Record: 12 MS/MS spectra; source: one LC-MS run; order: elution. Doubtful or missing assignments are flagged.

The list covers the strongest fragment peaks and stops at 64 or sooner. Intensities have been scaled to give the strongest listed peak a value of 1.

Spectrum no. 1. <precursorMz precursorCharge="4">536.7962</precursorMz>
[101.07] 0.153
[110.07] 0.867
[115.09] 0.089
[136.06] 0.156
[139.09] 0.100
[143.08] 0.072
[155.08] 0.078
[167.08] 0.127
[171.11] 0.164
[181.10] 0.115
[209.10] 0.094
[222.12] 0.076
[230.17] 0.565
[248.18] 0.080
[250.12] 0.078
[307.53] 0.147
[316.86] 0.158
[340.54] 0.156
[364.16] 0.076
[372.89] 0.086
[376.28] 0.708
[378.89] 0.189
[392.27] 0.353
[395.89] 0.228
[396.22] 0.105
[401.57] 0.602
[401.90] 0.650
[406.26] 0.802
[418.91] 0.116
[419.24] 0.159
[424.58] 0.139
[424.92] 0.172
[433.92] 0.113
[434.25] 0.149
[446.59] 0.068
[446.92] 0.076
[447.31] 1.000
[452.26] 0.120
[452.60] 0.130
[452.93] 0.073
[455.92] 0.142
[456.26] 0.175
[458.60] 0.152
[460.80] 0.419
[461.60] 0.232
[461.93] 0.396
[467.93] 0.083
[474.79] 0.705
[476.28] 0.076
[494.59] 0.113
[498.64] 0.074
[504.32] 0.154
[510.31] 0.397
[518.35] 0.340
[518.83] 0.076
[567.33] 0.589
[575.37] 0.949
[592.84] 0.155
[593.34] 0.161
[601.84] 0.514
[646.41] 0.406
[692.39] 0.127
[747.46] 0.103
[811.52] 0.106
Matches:
1. (+229.16)-K(+229.16)SHHANS(+79.97)PTAGAAK(+229.16) | 99%
Fragment assignments: y2 = 447.31, y4 = 575.37, H immonium = 110.07, b3²⁺ = 406.26, y1 = 376.28, b4²⁺ = 474.79, b6²⁺ = 567.33, whole tag = 230.17, b7-H3PO4²⁺ = 601.84, y5 = 646.41, b5²⁺ = 510.31, y3 = 518.35, b4³⁺ = 316.86, b5³⁺ = 340.54, b3 = 811.52, y6 = 747.46, int(HA) = 209.10, int(AA-CO) = 115.09, int(AA) = 143.08

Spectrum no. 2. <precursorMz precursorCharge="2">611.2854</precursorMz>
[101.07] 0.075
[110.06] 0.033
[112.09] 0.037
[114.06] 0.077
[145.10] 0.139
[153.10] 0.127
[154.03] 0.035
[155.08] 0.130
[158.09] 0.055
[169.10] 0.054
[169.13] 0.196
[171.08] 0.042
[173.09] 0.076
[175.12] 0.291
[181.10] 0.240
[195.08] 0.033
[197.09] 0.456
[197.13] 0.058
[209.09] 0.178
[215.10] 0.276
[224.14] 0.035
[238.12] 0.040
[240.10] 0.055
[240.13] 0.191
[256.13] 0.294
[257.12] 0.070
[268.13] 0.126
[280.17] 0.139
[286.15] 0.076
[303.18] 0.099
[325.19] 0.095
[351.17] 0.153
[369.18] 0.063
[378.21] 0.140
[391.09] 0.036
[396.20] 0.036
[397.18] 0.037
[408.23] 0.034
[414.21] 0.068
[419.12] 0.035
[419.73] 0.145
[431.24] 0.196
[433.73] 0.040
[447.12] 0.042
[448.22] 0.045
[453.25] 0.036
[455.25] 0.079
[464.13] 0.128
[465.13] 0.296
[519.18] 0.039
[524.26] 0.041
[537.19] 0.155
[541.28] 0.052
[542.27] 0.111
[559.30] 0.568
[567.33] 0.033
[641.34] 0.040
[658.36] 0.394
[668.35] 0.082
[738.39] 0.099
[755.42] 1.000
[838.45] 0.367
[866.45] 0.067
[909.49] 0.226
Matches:
1. (+42.01)-ATAT(+79.97)PVQQQR | 99%
Fragment assignments: y6 = 755.42, y4 = 559.30, b2-H2O = 197.09, y5 = 658.36, y7-H3PO4 = 838.45, y1 = 175.12, b2 = 215.10, y8-H3PO4 = 909.49, y3 = 431.24, int(PV-CO) = 169.13, y7-H3PO4²⁺ = 419.73, y6²⁺ = 378.21, int(TA-CO) = 145.10, int(TA-H2O) = 155.08, b3-H2O = 268.13, y4-NH3 = 542.27, y2 = 303.18, y6-NH3 = 738.39, int(PVQ) = 325.19, y8-H3PO4²⁺ = 455.25, b1 = 114.06, y2-NH3 = 286.15, int(TA) = 173.09, Q immonium = 101.07, int(QQ) = 257.12, y3-NH3 = 414.21, b4-H3PO4 = 369.18, int(PV) = 197.13, y1-NH3 = 158.09, y4-H2O = 541.28, y5-NH3 = 641.34, R-NH3 immonium = 112.09, int(PVQQ) = 453.25

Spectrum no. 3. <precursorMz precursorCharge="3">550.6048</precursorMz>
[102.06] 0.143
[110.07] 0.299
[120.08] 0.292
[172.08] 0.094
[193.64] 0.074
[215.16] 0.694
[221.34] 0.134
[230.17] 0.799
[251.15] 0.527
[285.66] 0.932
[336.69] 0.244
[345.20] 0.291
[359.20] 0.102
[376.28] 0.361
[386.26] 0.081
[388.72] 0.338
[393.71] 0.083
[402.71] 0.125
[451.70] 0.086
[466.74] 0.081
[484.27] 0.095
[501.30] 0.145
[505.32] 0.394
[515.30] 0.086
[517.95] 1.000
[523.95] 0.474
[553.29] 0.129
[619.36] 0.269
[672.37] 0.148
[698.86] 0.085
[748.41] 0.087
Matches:
1. (+229.16)-RDS(+79.97)FSENEK(+229.16) | 98%
Fragment assignments: precursor-H3PO4³⁺ = 517.95, b3-H3PO4²⁺ = 285.66, whole tag = 230.17, b2²⁺ = 251.15, y2 = 505.32, y1 = 376.28, F immonium = 120.08, y3 = 619.36, b2 = 501.30, E immonium = 102.06, b5-H3PO4²⁺ = 402.71, b4-H3PO4²⁺ = 359.20, b2-NH3 = 484.27, y4 = 748.41, b5²⁺ = 451.70, b1²⁺ = 193.64

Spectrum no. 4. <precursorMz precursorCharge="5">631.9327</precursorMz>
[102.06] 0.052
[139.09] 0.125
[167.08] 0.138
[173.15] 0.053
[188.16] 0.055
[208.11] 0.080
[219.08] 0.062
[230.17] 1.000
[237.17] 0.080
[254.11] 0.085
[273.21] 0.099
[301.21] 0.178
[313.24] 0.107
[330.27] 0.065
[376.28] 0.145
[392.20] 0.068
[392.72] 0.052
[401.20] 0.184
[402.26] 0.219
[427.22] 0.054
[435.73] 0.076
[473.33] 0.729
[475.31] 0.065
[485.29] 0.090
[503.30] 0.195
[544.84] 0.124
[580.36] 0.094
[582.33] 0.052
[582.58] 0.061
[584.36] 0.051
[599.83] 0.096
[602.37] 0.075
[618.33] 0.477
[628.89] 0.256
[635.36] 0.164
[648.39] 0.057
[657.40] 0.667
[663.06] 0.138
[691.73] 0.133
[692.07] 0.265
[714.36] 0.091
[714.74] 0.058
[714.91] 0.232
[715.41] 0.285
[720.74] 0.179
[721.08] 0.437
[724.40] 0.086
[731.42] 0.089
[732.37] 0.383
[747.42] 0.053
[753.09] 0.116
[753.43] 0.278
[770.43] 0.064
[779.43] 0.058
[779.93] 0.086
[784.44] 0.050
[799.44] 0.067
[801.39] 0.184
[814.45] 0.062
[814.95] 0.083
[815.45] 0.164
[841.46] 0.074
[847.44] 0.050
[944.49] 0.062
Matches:
1. (+229.16)-ATTDNS(+79.97)PSSK(+229.16)AEDGPAK(+229.16)EEPK(+229.16) | 95%
Fragment assignments: whole tag = 230.17, y2 = 473.33, y8²⁺ = 657.40, b4 = 618.33, y14³⁺ M+1 = 721.08, b5 = 732.37, y9²⁺ M+1 = 715.41, y15³⁺ M+1 = 753.43, y13³⁺ M+1 = 692.07, y7²⁺ = 628.89, y9²⁺ = 714.91, b2 = 402.26, b3 = 503.30, b6-H3PO4 = 801.39, y14³⁺ = 720.74, b1 = 301.21, y1 = 376.28, y13³⁺ = 691.73, y5²⁺ = 544.84, y15³⁺ = 753.09, a1 = 273.21, y6²⁺ = 580.36, b5-H2O = 714.36, b3-H2O = 485.29, y4 = 731.42, y10²⁺ M+1 = 779.93, y11²⁺ = 814.95, y2²⁺ = 237.17, y3 = 602.37, a3 = 475.31, y10-H2O²⁺ = 770.43, y10²⁺ = 779.43, y8-H2O²⁺ = 648.39, E immonium = 102.06, y3-H2O = 584.36, int(PAK(+229.16)EE) = 784.44

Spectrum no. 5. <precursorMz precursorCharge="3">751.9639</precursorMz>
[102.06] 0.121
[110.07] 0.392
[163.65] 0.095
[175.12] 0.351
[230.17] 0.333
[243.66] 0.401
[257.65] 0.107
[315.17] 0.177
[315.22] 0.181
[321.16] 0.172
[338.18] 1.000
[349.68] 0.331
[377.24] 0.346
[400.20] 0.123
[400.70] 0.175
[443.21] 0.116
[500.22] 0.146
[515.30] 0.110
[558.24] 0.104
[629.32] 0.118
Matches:
1. (+229.16)-FHDS(+79.97)EGDDTEETEDYR | 85%
Fragment assignments: y2 = 338.18, H immonium = 110.07, y1 = 175.12, b1 = 377.24, whole tag = 230.17, b4-H3PO4²⁺ = 349.68, b3²⁺ = 315.17, y2-NH3 = 321.16, b7-H3PO4²⁺ = 500.22, E immonium = 102.06, b3 = 629.32, b2²⁺ = 257.65

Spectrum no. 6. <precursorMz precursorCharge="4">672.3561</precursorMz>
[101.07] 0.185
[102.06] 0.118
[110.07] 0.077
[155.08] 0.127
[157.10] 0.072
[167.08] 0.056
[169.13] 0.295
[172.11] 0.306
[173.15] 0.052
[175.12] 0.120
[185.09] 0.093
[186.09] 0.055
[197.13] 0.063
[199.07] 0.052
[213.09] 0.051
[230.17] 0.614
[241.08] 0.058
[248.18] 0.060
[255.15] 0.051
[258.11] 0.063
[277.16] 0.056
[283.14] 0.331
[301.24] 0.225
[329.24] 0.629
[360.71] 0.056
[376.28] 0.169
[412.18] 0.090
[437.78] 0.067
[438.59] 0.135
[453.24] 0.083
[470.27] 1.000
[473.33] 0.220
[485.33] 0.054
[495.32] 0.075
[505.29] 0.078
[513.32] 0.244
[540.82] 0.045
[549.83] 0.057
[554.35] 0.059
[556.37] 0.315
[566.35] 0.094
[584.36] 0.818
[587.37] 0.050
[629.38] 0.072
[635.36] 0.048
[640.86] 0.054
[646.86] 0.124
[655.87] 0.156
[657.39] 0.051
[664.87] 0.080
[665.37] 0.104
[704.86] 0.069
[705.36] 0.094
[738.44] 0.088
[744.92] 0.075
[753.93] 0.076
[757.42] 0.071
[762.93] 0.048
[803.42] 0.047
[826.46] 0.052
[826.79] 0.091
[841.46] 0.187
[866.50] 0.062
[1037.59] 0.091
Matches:
1. (+229.16)-VPSAPGQESPVPDTK(+229.16)ST(+79.97)PPTR | 55%
2. (+229.16)-VPSAPGQESPVPDT(+79.97)K(+229.16)STPPTR | 20%
3. (+229.16)-VPSAPGQESPVPDTK(+229.16)S(+79.97)TPPTR | 20%
Same sequence; the site is what is uncertain.
Fragment assignments, assuming the first: y4 = 470.27, b4 = 584.36, b1 = 329.24, whole tag = 230.17, int(PGQ) = 283.14, a4 = 556.37, int(PV-CO) = 169.13, b3 = 513.32, a1 = 301.24, Q immonium = 101.07, y10-H3PO4²⁺ = 655.87, int(PG) = 155.08, y1 = 175.12, E immonium = 102.06, y10²⁺ M+1 = 705.36, b4-H2O = 566.35, int(PS) = 185.09, int(PGQE) = 412.18, b6 = 738.44, y4-NH3 = 453.24, y12-H3PO4²⁺ = 753.93, b3-H2O = 495.32, int(PS-CO) = 157.10, y10²⁺ = 704.86, int(QE) = 258.11, int(PV) = 197.13, b7 = 866.50, y8-H3PO4²⁺ = 549.83, int(PS-H2O) = 167.08, int(GQ) = 186.09, a3 = 485.33, int(PD) = 213.09

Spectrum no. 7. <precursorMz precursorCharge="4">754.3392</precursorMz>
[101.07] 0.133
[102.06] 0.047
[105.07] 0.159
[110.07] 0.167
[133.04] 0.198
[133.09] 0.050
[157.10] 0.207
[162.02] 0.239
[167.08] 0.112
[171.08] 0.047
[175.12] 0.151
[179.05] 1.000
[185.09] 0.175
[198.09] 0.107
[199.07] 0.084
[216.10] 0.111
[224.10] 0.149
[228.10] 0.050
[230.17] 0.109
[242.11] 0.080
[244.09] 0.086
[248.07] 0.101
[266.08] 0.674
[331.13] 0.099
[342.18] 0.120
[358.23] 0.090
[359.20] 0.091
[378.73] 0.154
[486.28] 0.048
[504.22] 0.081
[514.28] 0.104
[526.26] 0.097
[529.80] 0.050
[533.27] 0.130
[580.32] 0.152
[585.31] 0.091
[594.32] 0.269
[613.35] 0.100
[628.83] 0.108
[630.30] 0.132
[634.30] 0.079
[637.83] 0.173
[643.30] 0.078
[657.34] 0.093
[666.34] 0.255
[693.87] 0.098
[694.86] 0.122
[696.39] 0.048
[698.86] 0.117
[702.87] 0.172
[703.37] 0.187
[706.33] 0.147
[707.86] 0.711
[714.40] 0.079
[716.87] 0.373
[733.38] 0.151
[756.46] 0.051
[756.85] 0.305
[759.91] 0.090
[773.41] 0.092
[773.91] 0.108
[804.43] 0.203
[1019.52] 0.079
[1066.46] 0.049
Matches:
1. (+229.16)-SRTLS(+79.97)QSSESGTLPSGPPGHTM(+15.99)EVSC(+57.02) | 60%
2. (+229.16)-S(+79.97)RTLSQSSESGTLPSGPPGHTM(+15.99)EVSC(+57.02) | 15%
3. (+229.16)-SRT(+79.97)LSQSSESGTLPSGPPGHTM(+15.99)EVSC(+57.02) | 10%
Same sequence; the site is what is uncertain.
Fragment assignments, assuming the first: y1 = 179.05, y2 = 266.08, b12-H3PO4²⁺ = 716.87, b12-H2O²⁺ = 756.85, b9-H3PO4²⁺ = 594.32, b11-H3PO4²⁺ = 666.34, int(PS-CO) = 157.10, C(cam) immonium = 133.04, int(PS) = 185.09, b10-H3PO4²⁺ = 637.83, H immonium = 110.07, b5-H3PO4²⁺ = 378.73, int(PSG-H2O) = 224.10, b11-H2O²⁺ = 706.33, Q immonium = 101.07, int(PS-H2O) = 167.08, int(QS) = 216.10, whole tag = 230.17, b13-H3PO4²⁺ M+1 = 773.91, int(QS-H2O) = 198.09, y2-H2O = 248.07, b7-H2O²⁺ = 526.26, b13-H3PO4²⁺ = 773.41, int(PSG) = 242.11, b19-H3PO4²⁺ = 1019.52, b9-H2O²⁺ = 634.30, b9²⁺ = 643.30, b5-H3PO4 = 756.46, b8-H3PO4²⁺ = 529.80, y10-CH4SO = 1066.46, b7-H3PO4²⁺ = 486.28, E immonium = 102.06

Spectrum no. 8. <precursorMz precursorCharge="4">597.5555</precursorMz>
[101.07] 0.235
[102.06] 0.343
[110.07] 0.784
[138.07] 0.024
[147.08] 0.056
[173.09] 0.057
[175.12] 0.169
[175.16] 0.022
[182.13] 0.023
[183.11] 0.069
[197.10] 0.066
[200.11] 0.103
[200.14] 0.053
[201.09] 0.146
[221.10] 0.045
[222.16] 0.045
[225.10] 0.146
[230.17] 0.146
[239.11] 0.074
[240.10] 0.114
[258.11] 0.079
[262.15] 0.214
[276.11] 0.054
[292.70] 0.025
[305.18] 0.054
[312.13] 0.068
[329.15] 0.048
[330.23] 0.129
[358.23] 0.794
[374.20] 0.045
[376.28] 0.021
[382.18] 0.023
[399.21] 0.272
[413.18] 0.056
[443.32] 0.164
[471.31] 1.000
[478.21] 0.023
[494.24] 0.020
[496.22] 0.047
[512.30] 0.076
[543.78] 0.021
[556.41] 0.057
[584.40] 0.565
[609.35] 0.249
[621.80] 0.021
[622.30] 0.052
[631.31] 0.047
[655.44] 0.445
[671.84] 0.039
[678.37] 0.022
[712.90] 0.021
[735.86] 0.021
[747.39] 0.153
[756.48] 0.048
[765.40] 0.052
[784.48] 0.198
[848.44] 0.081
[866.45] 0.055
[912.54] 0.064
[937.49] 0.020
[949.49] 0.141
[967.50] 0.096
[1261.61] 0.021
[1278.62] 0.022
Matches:
1. (+229.16)-QLLAEQVSSHTTSS(+79.97)PLHSR | 90%
2. (+229.16)-QLLAEQVSSHTTS(+79.97)SPLHSR | 5%
Same sequence; the site is what is uncertain.
Fragment assignments, assuming the first: b2 = 471.31, b1 = 358.23, H immonium = 110.07, b3 = 584.40, b4 = 655.44, E immonium = 102.06, y3 = 399.21, y5 = 609.35, Q immonium = 101.07, y2 = 262.15, b5 = 784.48, y1 = 175.12, a2 = 443.32, int(AE) = 201.09, int(SH) = 225.10, whole tag = 230.17, a1 = 330.23, int(EQ-H2O) = 240.10, y3²⁺ = 200.11, y9-H3PO4 = 967.50, int(EQ) = 258.11, y4 = 512.30, int(HT) = 239.11, int(SSH) = 312.13, int(SH-CO) = 197.10, b6 = 912.54, int(AE-CO) = 173.09, a3 = 556.41, int(SSHT) = 413.18, y8-H3PO4 = 866.45, y5²⁺ = 305.18, y7-H3PO4 = 765.40, a5 = 756.48, int(AEQ) = 329.15, int(HT-H2O) = 221.10, y3-NH3 = 382.18, y6-H3PO4 = 678.37, y12-H3PO4 = 1278.62

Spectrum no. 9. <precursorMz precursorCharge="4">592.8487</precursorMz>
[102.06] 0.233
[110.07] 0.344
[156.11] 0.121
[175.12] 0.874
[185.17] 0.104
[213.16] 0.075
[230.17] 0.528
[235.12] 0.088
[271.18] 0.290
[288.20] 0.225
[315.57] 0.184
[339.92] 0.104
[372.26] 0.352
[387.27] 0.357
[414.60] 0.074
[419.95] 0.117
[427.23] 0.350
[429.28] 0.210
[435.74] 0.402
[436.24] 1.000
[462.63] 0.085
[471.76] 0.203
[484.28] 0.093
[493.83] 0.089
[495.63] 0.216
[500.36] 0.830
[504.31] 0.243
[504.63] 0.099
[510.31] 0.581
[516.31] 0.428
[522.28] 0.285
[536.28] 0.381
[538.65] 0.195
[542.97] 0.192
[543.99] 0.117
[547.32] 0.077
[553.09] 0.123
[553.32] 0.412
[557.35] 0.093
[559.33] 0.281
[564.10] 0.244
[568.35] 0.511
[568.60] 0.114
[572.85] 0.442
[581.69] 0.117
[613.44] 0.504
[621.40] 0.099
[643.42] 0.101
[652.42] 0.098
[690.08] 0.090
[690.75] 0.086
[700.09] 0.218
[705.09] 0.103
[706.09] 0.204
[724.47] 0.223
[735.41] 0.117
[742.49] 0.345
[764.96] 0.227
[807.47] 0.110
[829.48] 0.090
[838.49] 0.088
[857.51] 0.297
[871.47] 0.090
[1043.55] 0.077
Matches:
1. (+229.16)-K(+229.16)K(+229.16)TS(+79.97)GNQDEILVIR | 60%
2. (+229.16)-K(+229.16)K(+229.16)T(+79.97)SGNQDEILVIR | 35%
Same sequence; the site is what is uncertain.
Fragment assignments, assuming the first: y1 = 175.12, y4 = 500.36, whole tag = 230.17, precursor-H3PO4⁴⁺ = 568.35, y5 = 613.44, y3 = 387.27, y6 = 742.49, y7 = 857.51, y2-NH3 = 271.18, E immonium = 102.06, b8-H3PO4²⁺ = 764.96, y2 = 288.20, y6-H2O = 724.47, b8³⁺ = 542.97, b2³⁺ = 315.57, b6-H3PO4²⁺ = 643.42, y8-H2O²⁺ = 484.28, b9-H3PO4²⁺ = 829.48

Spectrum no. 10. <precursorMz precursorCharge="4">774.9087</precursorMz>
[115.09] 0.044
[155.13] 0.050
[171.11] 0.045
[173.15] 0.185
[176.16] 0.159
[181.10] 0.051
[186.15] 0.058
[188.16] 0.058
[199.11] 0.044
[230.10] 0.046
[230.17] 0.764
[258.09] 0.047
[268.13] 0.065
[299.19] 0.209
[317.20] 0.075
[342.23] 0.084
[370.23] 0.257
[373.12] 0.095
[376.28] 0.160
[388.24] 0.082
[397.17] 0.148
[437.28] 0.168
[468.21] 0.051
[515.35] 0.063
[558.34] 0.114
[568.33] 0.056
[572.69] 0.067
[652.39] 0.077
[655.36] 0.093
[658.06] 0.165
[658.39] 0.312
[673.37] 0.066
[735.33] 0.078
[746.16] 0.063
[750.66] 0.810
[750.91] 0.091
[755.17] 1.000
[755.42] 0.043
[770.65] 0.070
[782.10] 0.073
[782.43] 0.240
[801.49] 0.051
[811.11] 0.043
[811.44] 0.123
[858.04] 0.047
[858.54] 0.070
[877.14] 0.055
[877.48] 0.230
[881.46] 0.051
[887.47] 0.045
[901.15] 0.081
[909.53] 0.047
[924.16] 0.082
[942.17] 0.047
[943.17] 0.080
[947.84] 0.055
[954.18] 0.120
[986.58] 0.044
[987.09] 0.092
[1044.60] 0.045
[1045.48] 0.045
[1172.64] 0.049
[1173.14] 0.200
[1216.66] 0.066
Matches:
1. (+229.16)-S(+79.97)APTSPC(+57.02)DQELK(+229.16)ELENNIRK(+229.16) | 65%
2. (+229.16)-SAPTS(+79.97)PC(+57.02)DQELK(+229.16)ELENNIRK(+229.16) | 25%
3. (+229.16)-SAPT(+79.97)SPC(+57.02)DQELK(+229.16)ELENNIRK(+229.16) | 10%
Same sequence; the site is what is uncertain.
Fragment assignments, assuming the first: whole tag = 230.17, y12³⁺ M+1 = 658.39, b2-H3PO4 = 370.23, y5²⁺ = 437.28, y12³⁺ = 658.06, y1 = 376.28, b1 = 397.17, y7²⁺ = 558.34, int(PC(+57.02)D) = 373.12, b5-H3PO4 = 655.36, y12²⁺ M+1 = 987.09, b5-H2O = 735.33, y15³⁺ = 782.10, precursor-NH3⁴⁺ = 770.65, y10²⁺ M+1 = 858.54, y2-NH3 = 515.35, b4-H3PO4 = 568.33, y18³⁺ = 877.14, y9²⁺ = 801.49, b2 = 468.21, y15²⁺ = 1172.64, y10²⁺ = 858.04, y12²⁺ = 986.58, y16³⁺ = 811.11

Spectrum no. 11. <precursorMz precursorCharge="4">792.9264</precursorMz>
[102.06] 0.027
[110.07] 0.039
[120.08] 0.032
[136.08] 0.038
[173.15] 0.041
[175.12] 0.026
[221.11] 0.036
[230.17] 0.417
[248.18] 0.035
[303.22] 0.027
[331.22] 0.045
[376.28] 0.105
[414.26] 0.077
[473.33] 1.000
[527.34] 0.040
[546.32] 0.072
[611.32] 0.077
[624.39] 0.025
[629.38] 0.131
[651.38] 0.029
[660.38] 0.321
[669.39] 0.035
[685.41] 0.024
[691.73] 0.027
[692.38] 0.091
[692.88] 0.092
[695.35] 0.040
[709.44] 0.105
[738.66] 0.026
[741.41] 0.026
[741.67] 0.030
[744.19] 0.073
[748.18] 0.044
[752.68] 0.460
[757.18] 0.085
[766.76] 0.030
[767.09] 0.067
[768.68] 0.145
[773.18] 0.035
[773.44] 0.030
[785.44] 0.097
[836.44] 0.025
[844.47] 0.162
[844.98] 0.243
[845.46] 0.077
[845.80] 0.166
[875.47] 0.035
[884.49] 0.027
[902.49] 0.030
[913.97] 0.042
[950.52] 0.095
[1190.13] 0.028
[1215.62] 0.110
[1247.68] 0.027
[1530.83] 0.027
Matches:
1. (+229.16)-TM(+15.99)IIS(+79.97)PERLDPFADGGK(+229.16)TPDPK(+229.16) | 90%
Fragment assignments: y2 = 473.33, whole tag = 230.17, y12²⁺ M+1 = 844.98, y12²⁺ = 844.47, y8²⁺ = 629.38, y1 = 376.28, b10-H3PO4²⁺ M+1 = 692.88, b10-H3PO4²⁺ = 692.38, b2-CH4SO = 414.26, int(PERLD) = 611.32, y17³⁺ M+1 = 767.09, b1 = 331.22, b3-CH4SO = 527.34, F immonium = 120.08, y17³⁺ = 766.76, b5-H3PO4 = 773.44, a1 = 303.22, E immonium = 102.06, y4 = 685.41

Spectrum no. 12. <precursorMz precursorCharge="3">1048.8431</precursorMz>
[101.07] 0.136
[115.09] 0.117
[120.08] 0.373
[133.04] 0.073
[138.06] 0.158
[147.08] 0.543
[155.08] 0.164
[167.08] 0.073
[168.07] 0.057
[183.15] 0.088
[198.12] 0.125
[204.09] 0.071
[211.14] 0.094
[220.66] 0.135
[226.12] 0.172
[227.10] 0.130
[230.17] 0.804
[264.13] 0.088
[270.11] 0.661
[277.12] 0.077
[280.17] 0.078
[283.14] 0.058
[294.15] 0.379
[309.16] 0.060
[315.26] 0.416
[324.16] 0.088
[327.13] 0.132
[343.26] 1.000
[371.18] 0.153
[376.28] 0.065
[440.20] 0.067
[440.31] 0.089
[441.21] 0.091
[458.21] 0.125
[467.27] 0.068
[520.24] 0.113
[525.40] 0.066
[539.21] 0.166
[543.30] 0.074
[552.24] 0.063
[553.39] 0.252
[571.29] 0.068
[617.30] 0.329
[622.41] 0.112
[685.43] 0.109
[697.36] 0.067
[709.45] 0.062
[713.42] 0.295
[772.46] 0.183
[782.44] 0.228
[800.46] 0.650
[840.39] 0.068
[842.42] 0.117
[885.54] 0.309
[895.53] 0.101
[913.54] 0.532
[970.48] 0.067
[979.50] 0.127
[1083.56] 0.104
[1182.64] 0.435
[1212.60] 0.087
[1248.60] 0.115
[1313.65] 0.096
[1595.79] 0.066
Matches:
1. (+229.16)-LPLC(+57.02)SLPGDPGDGPQTELQRS(+79.97)PPEFQ | 99%
Fragment assignments: b1 = 343.26, whole tag = 230.17, int(PGD) = 270.11, b5 = 800.46, y1 = 147.08, b6 = 913.54, b9 = 1182.64, a1 = 315.26, y2 = 294.15, F immonium = 120.08, y5 = 617.30, a6 = 885.54, b4 = 713.42, b3 = 553.39, b5-H2O = 782.44, a5 = 772.46, int(PQ) = 226.12, int(PGDPGD) = 539.21, int(PG) = 155.08, int(PLC(+57.02)) = 371.18, Q immonium = 101.07, int(GDPG) = 327.13, int(PE) = 227.10, int(PQ-CO) = 198.12, int(PLC(+57.02)S) = 458.21, y7-H3PO4 = 842.42, y4 = 520.24, a4 = 685.43, y9-H3PO4 = 1083.56, b6-H2O = 895.53, y11-H3PO4 = 1313.65, int(PL) = 211.14, b2 = 440.31, int(PL-CO) = 183.15, int(PPE) = 324.16, y10-H3PO4 = 1212.60, y2-NH3 = 277.12, C(cam) immonium = 133.04, int(PLC(+57.02)SL) = 571.29, y8-H3PO4 = 970.48, a3 = 525.40, y14-H3PO4 = 1595.79, int(PGDGPQ) = 552.24, int(GPQ) = 283.14

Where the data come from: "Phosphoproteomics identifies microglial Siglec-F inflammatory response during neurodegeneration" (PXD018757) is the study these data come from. The sample originates from Mus musculus. Sample conditions: method: TMT labelled, phosphopeptide enrichment, LC-MS/MS. Digested with trypsin. Fragmentation was carried out by HCD.